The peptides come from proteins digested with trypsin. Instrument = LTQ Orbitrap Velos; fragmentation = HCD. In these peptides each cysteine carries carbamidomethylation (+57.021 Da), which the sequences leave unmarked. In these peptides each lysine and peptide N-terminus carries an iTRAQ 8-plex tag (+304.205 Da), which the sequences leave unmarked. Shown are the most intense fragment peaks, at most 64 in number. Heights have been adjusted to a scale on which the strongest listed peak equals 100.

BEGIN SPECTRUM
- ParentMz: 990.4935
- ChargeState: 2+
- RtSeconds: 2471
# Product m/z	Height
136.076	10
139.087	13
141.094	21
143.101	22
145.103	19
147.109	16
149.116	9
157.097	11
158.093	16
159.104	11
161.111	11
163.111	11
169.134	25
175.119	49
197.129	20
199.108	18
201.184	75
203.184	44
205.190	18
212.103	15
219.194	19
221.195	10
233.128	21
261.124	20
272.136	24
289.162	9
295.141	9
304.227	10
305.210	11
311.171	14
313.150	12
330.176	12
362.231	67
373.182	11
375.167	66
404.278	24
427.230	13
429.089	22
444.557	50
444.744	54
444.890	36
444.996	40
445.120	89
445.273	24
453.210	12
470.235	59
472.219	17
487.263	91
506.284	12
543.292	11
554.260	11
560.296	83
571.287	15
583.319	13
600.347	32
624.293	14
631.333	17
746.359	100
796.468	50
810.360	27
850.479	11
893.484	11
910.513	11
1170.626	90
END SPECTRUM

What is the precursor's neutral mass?
Evaluating 2 × (m/z − 1.00728) gives 1978.972 Da.

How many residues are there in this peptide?
It has 15 residues.

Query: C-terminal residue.
Arginine, written R.

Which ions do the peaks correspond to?
175.119 y1; 289.162 y2; 487.263 y4; 600.347 y5; 796.468 y7; 910.513 y8; 1170.626 y10; 362.231 b1; 624.293 b3; 810.360 b5; 158.093 y1-NH3; 272.136 y2-NH3; 373.182 y3-NH3; 470.235 y4-NH3; 583.319 y5-NH3; 893.484 y8-NH3; 445.273 b2-CH4SO; 560.296 b3-CH4SO; 631.333 b4-CH4SO; 746.359 b5-CH4SO; 295.141 internal PTN-H2O; 311.171 internal NPV; 313.150 internal PTN; 375.167 internal PYN; 472.219 internal PYNP; 571.287 internal PYNPV; 136.076 immonium Y; 305.210 intact tag

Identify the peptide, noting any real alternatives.
GM[Oxidation]DADPYNPVLPTNR
Reliability: very high

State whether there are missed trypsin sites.
Count: 0.

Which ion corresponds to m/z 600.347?
m/z 600.347 is identified as y5, representing the last 5 residues (LPTNR), charge 1+.

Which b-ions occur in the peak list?
b1, b3 and b5.

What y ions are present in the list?
y1, y2, y4, y5, y7, y8 and y10.